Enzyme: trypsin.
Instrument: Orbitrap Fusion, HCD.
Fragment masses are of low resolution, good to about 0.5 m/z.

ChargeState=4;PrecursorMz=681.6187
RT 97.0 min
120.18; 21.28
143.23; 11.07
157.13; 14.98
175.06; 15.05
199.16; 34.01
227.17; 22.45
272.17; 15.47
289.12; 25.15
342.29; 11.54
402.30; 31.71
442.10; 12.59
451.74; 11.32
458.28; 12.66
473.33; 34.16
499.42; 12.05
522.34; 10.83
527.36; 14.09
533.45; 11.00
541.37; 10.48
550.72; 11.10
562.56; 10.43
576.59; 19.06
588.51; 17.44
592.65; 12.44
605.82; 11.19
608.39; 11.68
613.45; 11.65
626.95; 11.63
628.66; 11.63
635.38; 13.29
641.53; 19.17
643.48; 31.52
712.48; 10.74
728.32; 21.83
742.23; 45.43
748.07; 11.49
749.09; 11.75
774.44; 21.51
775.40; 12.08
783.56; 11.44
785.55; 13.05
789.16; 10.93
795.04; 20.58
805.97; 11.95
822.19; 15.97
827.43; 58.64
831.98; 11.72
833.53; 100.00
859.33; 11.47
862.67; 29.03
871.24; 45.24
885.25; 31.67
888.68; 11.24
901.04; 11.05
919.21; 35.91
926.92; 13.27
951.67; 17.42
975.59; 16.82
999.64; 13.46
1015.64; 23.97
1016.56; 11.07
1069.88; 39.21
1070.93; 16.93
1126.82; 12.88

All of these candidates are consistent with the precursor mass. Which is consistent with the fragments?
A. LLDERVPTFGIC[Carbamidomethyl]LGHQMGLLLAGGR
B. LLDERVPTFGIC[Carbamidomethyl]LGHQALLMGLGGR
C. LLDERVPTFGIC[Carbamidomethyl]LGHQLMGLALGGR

Choose C, LLDERVPTFGIC[Carbamidomethyl]LGHQLMGLALGGR. Matched b and y ions: 20 for A, 20 for B and 23 for C.

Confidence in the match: very strong
Annotation: 833.53: y(23)(3+); 827.43: y(16)(2+); 742.23: y(14)(2+); 871.24: y(24)(3+); 1069.88: b(19)(2+); 919.21: b(16)(2+); 473.33: y(5); 199.16: a(2); 402.30: y(4); 643.48: y(7); 289.12: y(3); 1015.64: y(10); 227.17: b(2); 774.44: y(8); 120.18: imm(F); 975.59: b(17)(2+); 272.17: y(3)-17; 175.06: y(1); 157.13: y(1)-18; 999.64: y(19)(2+); 775.40: y(8) 13C; 749.09: b(13)-18(2+); 342.29: b(3); 1016.56: y(10) 13C